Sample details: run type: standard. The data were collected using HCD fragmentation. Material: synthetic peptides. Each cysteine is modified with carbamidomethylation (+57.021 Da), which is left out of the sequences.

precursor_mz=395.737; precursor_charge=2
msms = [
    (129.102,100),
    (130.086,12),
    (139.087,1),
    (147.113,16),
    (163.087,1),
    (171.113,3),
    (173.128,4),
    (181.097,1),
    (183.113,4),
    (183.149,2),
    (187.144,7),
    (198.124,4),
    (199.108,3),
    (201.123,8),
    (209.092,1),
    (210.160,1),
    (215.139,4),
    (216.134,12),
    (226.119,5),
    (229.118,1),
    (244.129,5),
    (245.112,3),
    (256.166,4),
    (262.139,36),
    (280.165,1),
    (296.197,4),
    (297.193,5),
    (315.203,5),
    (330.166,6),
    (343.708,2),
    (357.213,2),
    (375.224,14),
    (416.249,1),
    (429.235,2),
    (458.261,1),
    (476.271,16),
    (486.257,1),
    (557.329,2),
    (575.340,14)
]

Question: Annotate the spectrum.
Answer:
129.102  y1-18
130.086  y1-17
147.113  y1
173.128  internal VT-28
183.113  internal VT-18
187.144  internal TL-28
198.124  b2-18
199.108  b2-17
201.123  internal VT
215.139  internal TL
216.134  b2
229.118  internal LD
244.129  y2-18
245.112  y2-17
256.166  b5-18^2+
262.139  y2
297.193  b3-18
315.203  b3
330.166  internal TLD
343.708  y6-17^2+
357.213  y3-18
375.224  y3
416.249  b4
429.235  internal VTLD
458.261  y4-18
476.271  y4
557.329  y5-18
575.340  y5

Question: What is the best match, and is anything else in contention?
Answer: SKVTLDK (prob. 99%)

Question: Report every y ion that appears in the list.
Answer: y1, y2, y3, y4 and y5.

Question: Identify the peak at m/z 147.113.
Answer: Peak at m/z 147.113, assigned y1: the last residue (K), charge 1+.

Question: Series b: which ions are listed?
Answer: b2, b3 and b4.